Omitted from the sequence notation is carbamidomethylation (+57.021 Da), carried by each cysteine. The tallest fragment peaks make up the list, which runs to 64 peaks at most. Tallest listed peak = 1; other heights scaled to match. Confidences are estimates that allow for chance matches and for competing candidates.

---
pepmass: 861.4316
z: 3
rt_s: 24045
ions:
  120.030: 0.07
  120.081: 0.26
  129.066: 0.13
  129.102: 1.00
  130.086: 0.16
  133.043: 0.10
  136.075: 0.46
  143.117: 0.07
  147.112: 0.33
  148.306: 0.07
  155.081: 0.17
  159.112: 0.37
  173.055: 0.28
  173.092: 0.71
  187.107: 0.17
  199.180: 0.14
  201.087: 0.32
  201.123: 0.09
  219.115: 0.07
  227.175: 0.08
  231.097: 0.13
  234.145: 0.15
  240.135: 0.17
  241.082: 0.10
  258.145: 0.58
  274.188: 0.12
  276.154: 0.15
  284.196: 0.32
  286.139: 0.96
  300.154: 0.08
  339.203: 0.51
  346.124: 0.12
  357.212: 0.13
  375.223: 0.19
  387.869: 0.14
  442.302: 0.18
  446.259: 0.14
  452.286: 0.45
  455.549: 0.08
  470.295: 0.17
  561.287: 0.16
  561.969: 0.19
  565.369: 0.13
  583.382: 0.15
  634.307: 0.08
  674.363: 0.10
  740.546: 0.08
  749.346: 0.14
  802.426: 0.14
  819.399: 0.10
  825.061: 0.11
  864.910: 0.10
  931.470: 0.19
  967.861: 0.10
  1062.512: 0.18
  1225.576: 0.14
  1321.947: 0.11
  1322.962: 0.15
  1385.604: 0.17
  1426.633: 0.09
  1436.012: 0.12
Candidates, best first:
1) SVIGLIIGTGTNACYMEQLDAVEK: 99%
Elemental formula: C111H184N28O38S2
Calculated monoisotopic mass: 2581.2768 Da
Error: -1.5 ppm
Bonds covered: 15 of 23
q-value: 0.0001
Source protein: Phosphotransferase (TRIADDRAFT_50939, B3S8Y6)
Neutral mass: 2581.273 Da
Order not fixed by the main ion series: S1-V2, I3-G4, I7-A13
Assignments: 129.102 = y(1)-H2O+ | 130.086 = y(1)-NH3+ | 133.043 = immonium C(cam) | 136.075 = immonium Y | 147.112 = y(1)+ | 159.112 = a(2)+ | 187.107 = b(2)+ | 199.180 = int. LI-CO | 227.175 = int. LI | 258.145 = y(2)-H2O+ | 276.154 = y(2)+ | 284.196 = int. IGL | 286.139 = int. DAV | 300.154 = int. LDA | 339.203 = b(4)-H2O+ | 357.212 = b(4)+ | 375.223 = y(3)+ | 442.302 = a(5)+ | 446.259 = y(4)+ | 452.286 = b(5)-H2O+ | 470.295 = b(5)+ | 561.287 = y(5)+ | 565.369 = b(6)-H2O+ | 583.382 = b(6)+ | 674.363 = y(6)+ | 802.426 = y(7)+ | 931.470 = y(8)+ | 1062.512 = y(9)+ | 1225.576 = y(10)+ | 1385.604 = y(11)+

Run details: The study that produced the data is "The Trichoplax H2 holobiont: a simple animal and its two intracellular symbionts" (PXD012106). The sample was prepared from Trichoplax sp. H2. Cleavage enzyme: trypsin. Spectra were recorded on Q Exactive using HCD fragmentation.